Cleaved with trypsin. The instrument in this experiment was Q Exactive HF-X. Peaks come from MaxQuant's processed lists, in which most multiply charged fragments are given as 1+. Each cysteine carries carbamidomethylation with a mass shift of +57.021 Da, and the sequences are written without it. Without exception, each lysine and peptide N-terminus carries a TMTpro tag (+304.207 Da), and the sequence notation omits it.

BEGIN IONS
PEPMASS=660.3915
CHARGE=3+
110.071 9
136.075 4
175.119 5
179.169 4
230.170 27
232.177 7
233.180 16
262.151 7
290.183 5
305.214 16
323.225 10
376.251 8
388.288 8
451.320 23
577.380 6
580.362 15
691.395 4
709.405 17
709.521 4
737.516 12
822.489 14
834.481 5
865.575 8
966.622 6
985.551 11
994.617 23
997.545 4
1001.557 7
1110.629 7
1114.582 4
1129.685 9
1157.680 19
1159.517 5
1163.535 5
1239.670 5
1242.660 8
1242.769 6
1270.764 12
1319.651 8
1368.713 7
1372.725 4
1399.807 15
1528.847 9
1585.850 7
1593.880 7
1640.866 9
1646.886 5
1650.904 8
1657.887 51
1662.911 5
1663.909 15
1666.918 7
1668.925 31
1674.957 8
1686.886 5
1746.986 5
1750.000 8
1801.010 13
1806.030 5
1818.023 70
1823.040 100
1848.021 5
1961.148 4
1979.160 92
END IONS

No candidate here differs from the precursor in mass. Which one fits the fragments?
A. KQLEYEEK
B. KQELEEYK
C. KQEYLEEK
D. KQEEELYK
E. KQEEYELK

C, namely KQEYLEEK. Matched b and y ion counts: 10 for A, 8 for B, 13 for C, 8 for D and 8 for E.

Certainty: confident
Explained peaks: immonium Y = 136.075 | whole tag = 305.214 | y1 = 451.320 | y2 = 580.362 | y3-H2O = 691.395 | y3 = 709.405 | a1 = 709.521 | b1 = 737.516 | y4 = 822.489 | b2 = 865.575 | a3 = 966.622 | y5 = 985.551 | b3 = 994.617 | a4 = 1129.685 | b4 = 1157.680 | y7 = 1242.660 | a5 = 1242.769 | b5 = 1270.764 | b6 = 1399.807 | b7 = 1528.847 | p = 1979.160